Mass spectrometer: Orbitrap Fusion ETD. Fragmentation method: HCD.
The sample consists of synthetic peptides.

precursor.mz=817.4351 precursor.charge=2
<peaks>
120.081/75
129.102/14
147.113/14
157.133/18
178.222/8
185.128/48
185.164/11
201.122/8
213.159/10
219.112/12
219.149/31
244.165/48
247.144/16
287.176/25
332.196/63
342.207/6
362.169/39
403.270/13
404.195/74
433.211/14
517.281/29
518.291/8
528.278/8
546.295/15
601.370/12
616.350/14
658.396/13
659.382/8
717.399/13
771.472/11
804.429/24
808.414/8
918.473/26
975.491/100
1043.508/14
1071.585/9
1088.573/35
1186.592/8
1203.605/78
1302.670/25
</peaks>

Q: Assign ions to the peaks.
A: 975.491 [y(9)], 1203.605 [y(11)], 120.081 [immonium F], 404.195 [y(3)], 332.196 [b(3)], 244.165 [y(2)], 185.128 [b(2)], 362.169 [internal-FVD], 1088.573 [y(10)], 219.149 [internal-FV-CO], 517.281 [y(4)], 918.473 [y(8)], 1302.670 [y(12)], 804.429 [y(7)], 157.133 [a(2)], 247.144 [internal-FV], 546.295 [b(5)], 147.113 [y(1)], 433.211 [internal-AFVD], 129.102 [y(1)-H2O], 616.350 [y(5)], 717.399 [y(6)], 219.112 [internal-AF], 185.164 [internal-VI-CO], 213.159 [internal-VI], 518.291 [a(5)], 1186.592 [y(11)-NH3], 659.382 [b(6)], 528.278 [b(5)-H2O], 201.122 [internal-TV]

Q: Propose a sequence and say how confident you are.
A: LAFVDLGNSTVIC(cam)PK
Reliability: secure

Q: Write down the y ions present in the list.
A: y1, y2, y3, y4, y5, y6, y7, y8, y9, y10, y11 and y12.

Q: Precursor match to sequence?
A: The mass error is +0.7 ppm, as the calculated m/z is 817.4345.

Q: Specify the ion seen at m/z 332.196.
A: m/z 332.196 is labelled b(3), which refers to the first 3 residues (LAF), charge 1+.